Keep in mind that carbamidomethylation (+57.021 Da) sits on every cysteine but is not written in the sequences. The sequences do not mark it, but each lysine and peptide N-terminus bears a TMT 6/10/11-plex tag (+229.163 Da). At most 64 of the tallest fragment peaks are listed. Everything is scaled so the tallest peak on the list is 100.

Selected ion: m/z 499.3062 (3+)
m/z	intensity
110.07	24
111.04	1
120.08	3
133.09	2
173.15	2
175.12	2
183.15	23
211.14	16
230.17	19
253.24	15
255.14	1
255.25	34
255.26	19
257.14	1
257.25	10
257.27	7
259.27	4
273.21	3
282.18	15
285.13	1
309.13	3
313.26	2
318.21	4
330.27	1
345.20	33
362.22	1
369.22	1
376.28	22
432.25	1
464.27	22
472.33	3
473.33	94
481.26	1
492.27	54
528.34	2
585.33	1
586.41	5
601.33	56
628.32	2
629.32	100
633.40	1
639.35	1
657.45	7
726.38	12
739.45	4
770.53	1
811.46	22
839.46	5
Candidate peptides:
1. DFHPLAIPK, probability 0.99
Modified residues: only the fixed ones; Elemental formula: C66[13C]8H116N14[15N]2O16; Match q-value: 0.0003; Order not shown by the fragments: none
Annotated peaks:
110.07	24	imm(H)
111.04	1	none
120.08	3	imm(F)
133.09	2	none
173.15	2	none
175.12	2	none
183.15	23	PL-28 internal
211.14	16	PL internal
230.17	19	intact tag
253.24	15	none
255.14	1	none
255.25	34	none
255.26	19	none
257.14	1	FH-28 internal
257.25	10	none
257.27	7	none
259.27	4	none
273.21	3	none
282.18	15	PLA internal
285.13	1	FH internal
309.13	3	none
313.26	2	none
318.21	4	none
330.27	1	none
345.20	33	b1
362.22	1	none
369.22	1	none
376.28	22	y1
432.25	1	none
464.27	22	a2
472.33	3	none
473.33	94	y2
481.26	1	none
492.27	54	b2
528.34	2	none
585.33	1	none
586.41	5	y3
601.33	56	a3
628.32	2	none
629.32	100	b3
633.40	1	none
639.35	1	none
657.45	7	y4
726.38	12	b4
739.45	4	none
770.53	1	y5
811.46	22	a5
839.46	5	b5

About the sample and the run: The material is from Cyprinodon variegatus. Sample conditions: run type: fraction series; material: liver; sex: male; TMT mix: 5 ethinyl estradiol 100 ng/L pools and 5 solvent control (DMSO) pools; time: 7 days exposure. The digesting enzyme was trypsin. The peptides were measured on LTQ Orbitrap Elite.